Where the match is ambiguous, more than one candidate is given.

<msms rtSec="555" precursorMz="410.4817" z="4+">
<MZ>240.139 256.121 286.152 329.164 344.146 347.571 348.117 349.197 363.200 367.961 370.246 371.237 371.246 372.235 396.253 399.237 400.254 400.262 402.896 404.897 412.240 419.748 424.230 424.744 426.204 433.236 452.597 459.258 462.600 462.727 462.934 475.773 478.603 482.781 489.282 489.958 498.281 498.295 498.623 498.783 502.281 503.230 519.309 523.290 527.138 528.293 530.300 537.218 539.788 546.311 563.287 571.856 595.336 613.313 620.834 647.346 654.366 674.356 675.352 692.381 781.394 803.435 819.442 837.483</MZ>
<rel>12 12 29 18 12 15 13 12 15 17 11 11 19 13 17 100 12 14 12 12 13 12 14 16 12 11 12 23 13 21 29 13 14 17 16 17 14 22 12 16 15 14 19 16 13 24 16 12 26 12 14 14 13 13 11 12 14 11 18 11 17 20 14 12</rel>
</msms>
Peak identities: 433.24 (y4); 482.78 (y8++); 620.83 (y10++ +FE); 286.15 (b2 +RE); 399.24 (b3 +L); 546.31 (b4 +F); 675.35 (b5 +E); 803.44 (b6 +K); 530.30 (b8++ +QK); 402.90 (b9+++ +F); 498.28 (b12+++ +KSA); 563.29 (y5-NH3); 819.44 (y7-NH3); 528.29 (b4-H2O); 371.24 (a3)
Proposed sequence: RELFEKQKFKSAQ (confidence 0.99)
Mass error: +5.3 ppm
Backbone bonds with an ion: 8 of 12
Protein's organism: Mus musculus
Order not fixed by the main ion series: R1-E2, Q7-K8, K10-A12

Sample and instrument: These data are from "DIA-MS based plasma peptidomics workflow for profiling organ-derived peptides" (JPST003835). The sample was obtained from Mus musculus. The sample: material: liver; extract: endogenous peptide extract. A protease was not used on the sample before the peptides were measured. Mass spectrometer: timsTOF HT.